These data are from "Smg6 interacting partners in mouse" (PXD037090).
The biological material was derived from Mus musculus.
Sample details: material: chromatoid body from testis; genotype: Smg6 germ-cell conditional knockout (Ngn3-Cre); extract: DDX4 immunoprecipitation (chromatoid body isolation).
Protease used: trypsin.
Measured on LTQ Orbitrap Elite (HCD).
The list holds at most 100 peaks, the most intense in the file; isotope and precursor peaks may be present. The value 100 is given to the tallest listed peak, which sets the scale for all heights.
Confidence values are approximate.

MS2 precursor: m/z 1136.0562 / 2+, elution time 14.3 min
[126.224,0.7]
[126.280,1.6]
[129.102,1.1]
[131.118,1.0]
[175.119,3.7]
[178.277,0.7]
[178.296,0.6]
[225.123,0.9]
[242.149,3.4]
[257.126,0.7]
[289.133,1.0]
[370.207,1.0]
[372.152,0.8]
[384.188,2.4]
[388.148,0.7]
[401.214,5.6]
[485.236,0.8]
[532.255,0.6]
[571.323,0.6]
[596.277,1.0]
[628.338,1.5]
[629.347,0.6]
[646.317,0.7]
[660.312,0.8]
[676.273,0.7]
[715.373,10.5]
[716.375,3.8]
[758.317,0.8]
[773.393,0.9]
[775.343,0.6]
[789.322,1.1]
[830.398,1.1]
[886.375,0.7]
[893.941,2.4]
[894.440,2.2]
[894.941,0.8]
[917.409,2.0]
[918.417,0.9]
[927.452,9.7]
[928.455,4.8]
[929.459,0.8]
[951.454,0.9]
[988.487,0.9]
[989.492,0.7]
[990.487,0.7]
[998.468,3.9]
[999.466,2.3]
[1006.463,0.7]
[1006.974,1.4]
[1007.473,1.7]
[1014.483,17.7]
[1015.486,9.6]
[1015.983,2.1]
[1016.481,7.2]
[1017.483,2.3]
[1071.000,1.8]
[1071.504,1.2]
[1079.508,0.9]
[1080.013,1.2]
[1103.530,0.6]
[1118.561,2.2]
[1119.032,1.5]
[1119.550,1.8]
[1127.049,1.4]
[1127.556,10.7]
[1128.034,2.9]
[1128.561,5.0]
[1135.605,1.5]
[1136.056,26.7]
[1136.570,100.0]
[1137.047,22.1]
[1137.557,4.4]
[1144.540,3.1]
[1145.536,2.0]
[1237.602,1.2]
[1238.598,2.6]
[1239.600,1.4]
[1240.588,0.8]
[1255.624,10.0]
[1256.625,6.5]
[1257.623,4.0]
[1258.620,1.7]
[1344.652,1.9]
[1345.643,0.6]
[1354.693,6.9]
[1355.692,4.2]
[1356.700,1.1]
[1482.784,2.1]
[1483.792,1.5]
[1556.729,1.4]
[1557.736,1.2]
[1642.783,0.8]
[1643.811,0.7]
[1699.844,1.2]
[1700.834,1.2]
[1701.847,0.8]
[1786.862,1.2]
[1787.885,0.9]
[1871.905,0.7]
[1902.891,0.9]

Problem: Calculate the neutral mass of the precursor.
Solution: First m/z − 1.00728, then × 2: 2270.098 Da.

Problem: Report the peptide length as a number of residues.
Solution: 21 residues long.

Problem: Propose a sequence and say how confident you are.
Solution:
- IQQDSGC(cam)KVQISPDSGGLPER (confident)

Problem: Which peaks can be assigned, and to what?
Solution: 175.119 [y1], 225.123 [b2-17], 242.149 [b2], 257.126 [int QQ], 289.133 [int C(cam)K], 370.207 [b3], 372.152 [int QQD], 384.188 [y3-17], 388.148 [int QDSG], 401.214 [y3], 485.236 [b4], 571.323 [y5], 628.338 [y6], 629.347 [y6 13C], 715.373 [y7], 716.375 [y7 13C], 789.322 [b7], 830.398 [y8], 893.941 [y17^2], 894.440 [y17^2 13C], 894.941 [y17^2 13C2], 917.409 [b8], 918.417 [b8 13C], 927.452 [y9], 928.455 [y9 13C], 929.459 [y9 13C2], 951.454 [y18^2], 998.468 [b9-18], 999.466 [b9-18 13C], 1006.463 [y19-18^2], 1006.974 [y19-17^2], 1007.473 [y19-17^2 13C], 1014.483 [y10], 1015.486 [y10 13C], 1016.481 [y10 13C2], 1017.483 [y10 13C3], 1071.000 [y20-17^2], 1071.504 [y20-17^2 13C], 1079.508 [y20^2], 1080.013 [y20^2 13C], 1127.049 [p-18^2], 1127.556 [y11], 1128.561 [y11 13C], 1136.056 [p^2], 1144.540 [b10], 1145.536 [b10 13C], 1237.602 [y12-18], 1238.598 [y12-17], 1239.600 [y12-17 13C], 1240.588 [b11-17], 1255.624 [y12], 1256.625 [y12 13C], 1257.623 [y12 13C2], 1258.620 [y12 13C3], 1344.652 [b12], 1354.693 [y13], 1355.692 [y13 13C], 1356.700 [y13 13C2], 1482.784 [y14], 1483.792 [y14 13C], 1556.729 [b14], 1557.736 [b14 13C], 1699.844 [y16], 1700.834 [y16 13C], 1701.847 [y16 13C2], 1786.862 [y17]

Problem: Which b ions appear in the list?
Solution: b2, b3, b4, b7, b8, b10, b12 and b14.

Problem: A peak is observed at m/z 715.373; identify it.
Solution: m/z 715.373 is labelled y7, which refers to the last 7 residues (SGGLPER), charge 1+.